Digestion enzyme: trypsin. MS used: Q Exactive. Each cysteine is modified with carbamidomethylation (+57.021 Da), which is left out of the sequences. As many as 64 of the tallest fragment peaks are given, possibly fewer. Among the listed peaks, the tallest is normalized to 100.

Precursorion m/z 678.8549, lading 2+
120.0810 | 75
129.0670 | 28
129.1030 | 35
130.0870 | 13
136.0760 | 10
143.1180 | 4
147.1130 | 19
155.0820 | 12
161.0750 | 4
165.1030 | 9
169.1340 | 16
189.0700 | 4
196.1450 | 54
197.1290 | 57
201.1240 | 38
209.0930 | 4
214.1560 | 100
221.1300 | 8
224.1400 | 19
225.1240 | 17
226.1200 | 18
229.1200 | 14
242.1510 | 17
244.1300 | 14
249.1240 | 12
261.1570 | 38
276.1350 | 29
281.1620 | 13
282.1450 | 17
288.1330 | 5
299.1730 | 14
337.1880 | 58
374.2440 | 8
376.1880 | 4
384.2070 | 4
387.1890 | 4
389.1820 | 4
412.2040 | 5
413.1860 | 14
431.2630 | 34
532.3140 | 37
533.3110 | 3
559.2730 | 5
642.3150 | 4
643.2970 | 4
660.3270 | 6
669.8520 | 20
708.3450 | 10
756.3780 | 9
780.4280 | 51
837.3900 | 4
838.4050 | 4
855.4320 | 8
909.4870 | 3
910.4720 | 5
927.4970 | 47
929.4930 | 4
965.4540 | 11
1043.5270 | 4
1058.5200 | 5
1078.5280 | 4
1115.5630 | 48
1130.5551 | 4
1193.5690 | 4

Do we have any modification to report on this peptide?
The answer is no.

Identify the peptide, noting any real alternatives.
QIGMFTFTGLNK
P(correct): 99%

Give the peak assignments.
120.0810 is immonium F | 129.1030 is y1-H2O | 130.0870 is y1-NH3 | 147.1130 is y1 | 161.0750 is internal GM-CO | 189.0700 is internal GM | 214.1560 is a2 | 221.1300 is internal FT-CO | 224.1400 is b2-H2O | 225.1240 is b2-NH3 | 242.1510 is b2 | 244.1300 is y2-NH3 | 249.1240 is internal FT | 261.1570 is y2 | 281.1620 is b3-H2O | 282.1450 is b3-NH3 | 299.1730 is b3 | 374.2440 is y3 | 412.2040 is b4-H2O | 413.1860 is b4-NH3 | 431.2630 is y4 | 532.3140 is y5 | 559.2730 is b5-H2O | 660.3270 is b6-H2O | 669.8520 is p-H2O++ | 780.4280 is y7 | 909.4870 is y8-H2O | 910.4720 is y8-NH3 | 927.4970 is y8 | 965.4540 is b9-H2O | 1115.5630 is y10 | 1193.5690 is b11-NH3